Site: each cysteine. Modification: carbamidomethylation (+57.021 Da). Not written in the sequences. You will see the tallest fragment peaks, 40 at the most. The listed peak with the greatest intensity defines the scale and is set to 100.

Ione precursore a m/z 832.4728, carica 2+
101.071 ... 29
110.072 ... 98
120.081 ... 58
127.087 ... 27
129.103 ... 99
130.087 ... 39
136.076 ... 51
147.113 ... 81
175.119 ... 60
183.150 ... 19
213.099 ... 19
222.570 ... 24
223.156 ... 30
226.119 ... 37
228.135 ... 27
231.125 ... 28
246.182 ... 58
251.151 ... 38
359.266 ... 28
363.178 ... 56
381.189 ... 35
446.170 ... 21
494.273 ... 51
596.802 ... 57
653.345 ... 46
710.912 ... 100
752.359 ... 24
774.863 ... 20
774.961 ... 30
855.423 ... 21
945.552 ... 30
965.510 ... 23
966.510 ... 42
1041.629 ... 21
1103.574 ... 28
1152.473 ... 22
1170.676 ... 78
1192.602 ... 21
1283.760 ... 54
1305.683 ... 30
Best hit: DKHIEELQQALIVK, 0.99
Modifications: none
Molecular formula: C74H126N20O23
Calculated mass: 1662.9305 Da
Share of listed intensity explained: 69%
Species: Homo sapiens
Residues whose order the peaks leave open: L7-A10
Peak identities:
ion	m/z
imm(Q)	101.071
imm(H)	110.072
y1-H2O	129.103
y1-NH3	130.087
y1	147.113
internal HI-CO	223.156
b2-H2O	226.119
y2	246.182
internal HI	251.151
y3	359.266
b3-H2O	363.178
b3	381.189
b4	494.273
b10^2	596.802
b11^2	653.345
y12^2	710.912
b6	752.359
y13^2	774.961
y9	1041.629
y10	1170.676
b10	1192.602
y11	1283.760
b11	1305.683

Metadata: Sample: Homo sapiens. The sample: material: bladder tissue; method: LC-MS/MS, Q Exactive HF. The digestion used trypsin. Fragmentation: HCD.